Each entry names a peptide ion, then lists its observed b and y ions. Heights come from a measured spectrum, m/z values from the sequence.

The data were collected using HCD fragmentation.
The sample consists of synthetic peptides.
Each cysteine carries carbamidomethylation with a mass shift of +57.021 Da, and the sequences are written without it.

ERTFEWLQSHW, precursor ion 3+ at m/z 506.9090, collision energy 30
205.097 18 y(1)
332.158 4 b(5)²⁺
335.669 6 y(5)²⁺
342.156 35 y(2)
387.199 6 b(3)
425.198 9 b(6)²⁺
429.188 24 y(3)
534.267 19 b(4)
557.247 44 y(4)
663.310 100 b(5)
670.331 39 y(5)
849.389 68 b(6)
856.410 12 y(6)
962.473 6 b(7)

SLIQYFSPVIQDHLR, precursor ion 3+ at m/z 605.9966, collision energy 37
175.119 20 y(1)
201.123 81 b(2)
288.203 9 y(2)
314.207 15 b(3)
391.219 12 y(6)²⁺
425.262 64 y(3)
440.754 6 y(7)²⁺
442.266 2 b(4)
489.280 57 y(8)²⁺
532.796 22 y(9)²⁺
540.289 27 y(4)
605.329 3 b(5)
606.330 12 y(10)²⁺
668.347 67 y(5)
781.432 82 y(6)
880.500 26 y(7)
977.553 100 y(8)
1064.585 54 y(9)
1211.653 27 y(10)
1374.716 10 y(11)

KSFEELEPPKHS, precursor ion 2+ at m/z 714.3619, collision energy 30
106.050 3 y(1)
216.134 8 b(2)
243.109 69 y(2)
363.203 3 b(3)
371.204 5 y(3)
468.257 9 y(4)
492.245 5 b(4)
565.309 100 y(5)
621.288 9 b(5)
650.314 4 y(11)²⁺
694.352 6 y(6)
734.372 14 b(6)
807.436 4 y(7)
863.415 38 b(7)
936.479 7 y(8)
960.467 5 b(8)
1065.521 6 y(9)
1185.615 12 b(10)
1212.589 5 y(10)
1299.622 17 y(11)

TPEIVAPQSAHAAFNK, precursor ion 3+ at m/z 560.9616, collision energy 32
147.113 7 y(1)
199.108 30 b(2)
261.156 7 y(2)
328.150 29 b(3)
344.182 7 y(6)²⁺
379.701 1 y(7)²⁺
408.224 5 y(3)
423.217 4 y(8)²⁺
441.234 12 b(4)
479.261 6 y(4)
487.246 4 y(9)²⁺
535.773 100 y(10)²⁺
540.303 6 b(5)
550.298 10 y(5)
566.293 2 b(11)²⁺
571.291 40 y(11)²⁺
601.812 1 b(12)²⁺
611.340 7 b(6)
620.825 14 y(12)²⁺
637.330 1 b(13)²⁺
677.367 8 y(13)²⁺
687.357 10 y(6)
741.889 4 y(14)²⁺
758.394 4 y(7)
845.426 12 y(8)
973.485 3 y(9)
1070.538 18 y(10)
1141.575 5 y(11)
1240.643 2 y(12)

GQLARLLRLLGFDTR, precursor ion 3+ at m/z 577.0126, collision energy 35
175.119 5 y(1)
186.087 6 b(2)
276.167 100 y(2)
454.793 4 b(8)²⁺
595.283 4 y(5)
727.436 86 b(13)²⁺

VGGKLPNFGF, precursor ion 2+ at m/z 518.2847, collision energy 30
157.097 15 b(2)
166.086 100 y(1)
223.108 55 y(2)
342.214 16 b(4)
370.176 12 y(3)
407.235 10 b(8)²⁺
455.298 31 b(5)
581.272 40 y(5)
666.393 38 b(7)
694.356 13 y(6)
813.462 23 b(8)
870.483 21 b(9)
879.472 22 y(8)
936.494 68 y(9)

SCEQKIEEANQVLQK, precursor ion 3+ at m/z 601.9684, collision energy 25
147.113 18 y(1)
248.070 46 b(2)
275.171 14 y(2)
317.137 1 b(5)²⁺
365.216 4 y(6)²⁺
373.679 3 b(6)²⁺
377.113 10 b(3)
388.255 23 y(3)
400.735 7 y(7)²⁺
438.200 13 b(7)²⁺
465.256 3 y(8)²⁺
487.324 26 y(4)
502.721 22 b(8)²⁺
505.171 9 b(4)
538.240 16 b(9)²⁺
595.261 10 b(10)²⁺
615.382 19 y(5)
633.266 11 b(5)
650.367 13 y(11)²⁺
659.291 26 b(11)²⁺
708.825 14 b(12)²⁺
714.396 21 y(12)²⁺
729.425 45 y(6)
746.350 18 b(6)
765.367 6 b(13)²⁺
778.918 100 y(13)²⁺
800.462 25 y(7)
829.396 6 b(14)²⁺
858.933 4 y(14)²⁺
875.393 14 b(7)
929.505 24 y(8)
1004.435 13 b(8)
1058.548 13 y(9)
1075.472 10 b(9)
1171.632 3 y(10)
1189.515 3 b(10)